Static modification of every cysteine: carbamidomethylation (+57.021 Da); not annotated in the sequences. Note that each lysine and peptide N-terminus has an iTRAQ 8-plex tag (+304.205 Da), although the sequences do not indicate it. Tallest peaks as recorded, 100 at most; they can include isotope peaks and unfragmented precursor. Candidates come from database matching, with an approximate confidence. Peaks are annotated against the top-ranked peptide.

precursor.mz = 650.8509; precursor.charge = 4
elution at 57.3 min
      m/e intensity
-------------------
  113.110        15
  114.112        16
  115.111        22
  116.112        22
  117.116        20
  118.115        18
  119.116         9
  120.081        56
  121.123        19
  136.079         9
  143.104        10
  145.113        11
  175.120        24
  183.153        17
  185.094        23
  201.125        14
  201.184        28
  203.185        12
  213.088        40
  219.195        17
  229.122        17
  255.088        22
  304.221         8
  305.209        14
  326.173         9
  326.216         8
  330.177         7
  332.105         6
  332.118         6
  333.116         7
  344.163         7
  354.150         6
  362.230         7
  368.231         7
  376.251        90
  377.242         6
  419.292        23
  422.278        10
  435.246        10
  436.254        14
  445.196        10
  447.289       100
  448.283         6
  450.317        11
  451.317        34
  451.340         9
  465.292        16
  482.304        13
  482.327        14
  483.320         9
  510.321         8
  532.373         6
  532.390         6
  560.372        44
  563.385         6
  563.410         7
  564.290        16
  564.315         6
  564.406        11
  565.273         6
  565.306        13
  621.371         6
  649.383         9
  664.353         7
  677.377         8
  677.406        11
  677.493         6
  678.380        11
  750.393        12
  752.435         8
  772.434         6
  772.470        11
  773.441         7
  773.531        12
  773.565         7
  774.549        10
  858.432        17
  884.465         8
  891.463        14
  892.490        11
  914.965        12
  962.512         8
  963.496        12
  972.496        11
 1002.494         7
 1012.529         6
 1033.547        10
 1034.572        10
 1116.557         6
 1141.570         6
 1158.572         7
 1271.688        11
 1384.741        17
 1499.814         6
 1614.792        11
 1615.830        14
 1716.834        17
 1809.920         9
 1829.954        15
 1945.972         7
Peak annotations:
m/z 175.120: y1
m/z 482.304: y4
m/z 1158.572: y9
m/z 1271.688: y10
m/z 1384.741: y11
m/z 750.393: y12^2
m/z 1614.792: y13
m/z 858.432: y14^2
m/z 914.965: y15^2
m/z 972.496: y16^2
m/z 376.251: b1
m/z 447.289: b2
m/z 560.372: b3
m/z 368.231: y3-NH3
m/z 465.292: y4-NH3
m/z 621.371: y5-NH3
m/z 752.435: y6-NH3
m/z 1141.570: y9-NH3
m/z 963.496: y16-H2O^2
m/z 419.292: a2
m/z 532.373: a3
m/z 326.173: LPD internal
m/z 445.196: DLTD internal
m/z 113.110: tag reporter
m/z 114.112: tag reporter
m/z 115.111: tag reporter
m/z 116.112: tag reporter
m/z 117.116: tag reporter
m/z 118.115: tag reporter
m/z 119.116: tag reporter
Peptide candidates:
1. AALPDLTDDLLEEMMRPPLR [very strong, 99%]
Molecular formula: C106[13C]7H190N29[15N]O35S2
Monoisotopic mass: 2599.3656 Da
Bond coverage: 13 of 19
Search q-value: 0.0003
From protein: Cyanate hydratase (CYN, A0A445C853)
Residues: 58-77
Taxon: Arachis hypogaea
Observed mass: 2599.374 Da

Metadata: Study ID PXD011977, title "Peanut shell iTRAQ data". Species sampled: Arachis hypogaea. For digestion, trypsin was used. Run on TripleTOF 5600.